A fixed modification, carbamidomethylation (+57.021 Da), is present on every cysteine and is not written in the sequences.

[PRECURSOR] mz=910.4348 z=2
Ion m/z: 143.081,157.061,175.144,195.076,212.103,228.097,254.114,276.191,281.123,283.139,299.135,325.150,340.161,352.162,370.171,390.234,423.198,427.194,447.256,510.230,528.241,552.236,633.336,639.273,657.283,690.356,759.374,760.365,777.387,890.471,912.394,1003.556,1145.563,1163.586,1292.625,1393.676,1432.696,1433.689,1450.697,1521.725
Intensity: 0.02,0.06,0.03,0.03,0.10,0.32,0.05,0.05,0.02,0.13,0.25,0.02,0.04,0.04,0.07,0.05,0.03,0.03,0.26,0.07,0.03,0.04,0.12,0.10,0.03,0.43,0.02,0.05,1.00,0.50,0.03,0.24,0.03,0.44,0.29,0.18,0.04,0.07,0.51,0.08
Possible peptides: {"QKNSSSDISPTAGQM[+15.9949]PR": "low", "PNSGPGDSRNFGMQKAR at M+1": "very low"}
More than one sequence is compatible with the scan.
Peak labels (best match): 1145.563: b11+, 528.241: b5-NH3+

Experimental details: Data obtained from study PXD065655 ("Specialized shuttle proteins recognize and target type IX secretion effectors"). The sample comes from Flavobacterium johnsoniae. Experimental condition: strain: CJ1827 (streptomycin-resistant derivative of ATCC 17061); material: cell lysate; medium: Casitone Yeast Extract (CYE); extract: anti-GFP co-immunoprecipitation after DSSO cross-linking. Protease used: trypsin. The instrument was Q Exactive Plus. The software merged each recognised isotope cluster into one peak at charge 1.